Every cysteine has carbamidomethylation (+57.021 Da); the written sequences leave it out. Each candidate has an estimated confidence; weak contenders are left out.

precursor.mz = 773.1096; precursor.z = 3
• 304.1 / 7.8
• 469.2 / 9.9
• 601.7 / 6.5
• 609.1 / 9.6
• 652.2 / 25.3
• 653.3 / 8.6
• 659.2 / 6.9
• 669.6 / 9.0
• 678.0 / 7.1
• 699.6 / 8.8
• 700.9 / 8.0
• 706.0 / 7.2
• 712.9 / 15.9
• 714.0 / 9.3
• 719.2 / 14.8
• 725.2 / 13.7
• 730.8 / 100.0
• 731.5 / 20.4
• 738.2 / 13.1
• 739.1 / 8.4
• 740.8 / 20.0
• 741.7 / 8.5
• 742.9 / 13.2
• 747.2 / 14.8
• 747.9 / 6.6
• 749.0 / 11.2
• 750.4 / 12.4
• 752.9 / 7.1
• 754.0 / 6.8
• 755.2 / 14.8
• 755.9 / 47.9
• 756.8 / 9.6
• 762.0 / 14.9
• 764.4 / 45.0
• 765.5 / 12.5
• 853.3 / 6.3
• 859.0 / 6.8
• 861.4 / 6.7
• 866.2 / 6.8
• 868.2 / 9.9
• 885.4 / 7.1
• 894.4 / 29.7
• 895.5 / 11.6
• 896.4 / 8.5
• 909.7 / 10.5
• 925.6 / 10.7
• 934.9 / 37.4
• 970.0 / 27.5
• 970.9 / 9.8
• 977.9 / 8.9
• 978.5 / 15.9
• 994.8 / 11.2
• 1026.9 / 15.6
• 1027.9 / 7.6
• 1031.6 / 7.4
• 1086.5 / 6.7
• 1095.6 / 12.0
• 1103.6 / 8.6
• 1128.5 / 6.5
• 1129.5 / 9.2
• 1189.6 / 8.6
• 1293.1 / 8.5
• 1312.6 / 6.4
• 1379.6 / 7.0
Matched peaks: 469.2 [y4+], 894.4 [y9+], 1189.6 [y12+], 755.9 [y15++], 934.9 [y18++], 970.0 [y19++], 1026.9 [y20++], 1095.6 [y21++], 730.8 [y21+++], 1128.5 [b10+], 895.5 [y9+ iso1]
Assignment: KHLAPFLPSHPVVPTGGIPQPK (confidence 90%)
Modifications: none; Molecular formula: C110H173N29O26; Error: -1.6 ppm; Backbone bonds with an ion: 8 of 21; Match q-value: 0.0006; Taxon: Ceratopteris richardii; Residues whose order the peaks leave open: P5-L7, P8-H10, P11-V13, P14-I18, P19-K22

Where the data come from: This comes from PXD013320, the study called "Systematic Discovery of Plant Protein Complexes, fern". This one is from Ceratopteris richardii. Sample details: run type: fraction series; material: frond extract; extract: native extract, size exclusion chromatography. Protein digestion was performed with trypsin. Instrument used: Orbitrap Fusion. Low-resolution MS/MS; allow 0.5 m/z on fragment masses.